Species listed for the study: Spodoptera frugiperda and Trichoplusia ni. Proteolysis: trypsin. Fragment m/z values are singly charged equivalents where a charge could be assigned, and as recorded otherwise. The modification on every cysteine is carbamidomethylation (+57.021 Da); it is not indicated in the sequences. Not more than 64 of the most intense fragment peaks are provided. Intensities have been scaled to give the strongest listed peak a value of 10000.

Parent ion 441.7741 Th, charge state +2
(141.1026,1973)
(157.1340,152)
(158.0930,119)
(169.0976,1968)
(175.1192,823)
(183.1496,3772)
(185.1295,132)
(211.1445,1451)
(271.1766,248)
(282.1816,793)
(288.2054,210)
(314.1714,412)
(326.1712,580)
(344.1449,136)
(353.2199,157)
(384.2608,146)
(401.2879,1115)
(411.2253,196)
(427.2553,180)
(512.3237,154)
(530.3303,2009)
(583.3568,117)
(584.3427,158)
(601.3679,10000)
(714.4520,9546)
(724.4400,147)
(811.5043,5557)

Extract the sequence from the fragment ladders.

The 2+ precursor at m/z 441.7741 corresponds to a neutral mass of 881.534 Da.

y series, reading in from the C-terminus, initial value water plus a proton (19.018):
y1 175.1192: +156.1014 = R
y2 288.2054: +113.0862 = L/I
y3 401.2879: +113.0825 = L/I
y4 530.3303: +129.0424 = E
y5 601.3679: +71.0376 = A
y6 714.4520: +113.0841 = L/I
y7 811.5043: +97.0523 = P
From the final y ion to the full peptide (MH+): 71.04 = A

b-ion series, N-terminus onward, starting at 1.007 (a proton):
b2 169.0976: +168.0903 = a gap (could be A + P, in either order)
b3 282.1816: +113.0840 = L/I
b4 353.2199: +71.0383 = A

The sequence assigned to this spectrum is APLAELLR, and its computed mass is 881.533 Da. Telling L from I takes more than these masses.

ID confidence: 99%
Annotation:
601.3679: y5
714.4520: y6
811.5043: y7
183.1496: int. PL-CO
530.3303: y4
141.1026: a2
169.0976: b2
211.1445: int. PL
401.2879: y3
175.1192: y1
282.1816: b3
314.1714: int. LAE
271.1766: y2-NH3
288.2054: y2
411.2253: int. PLAE
427.2553: int. LAEL
584.3427: y5-NH3
353.2199: b4
512.3237: y4-H2O
157.1340: int. LA-CO
384.2608: y3-NH3
185.1295: int. LA
158.0930: y1-NH3
583.3568: y5-H2O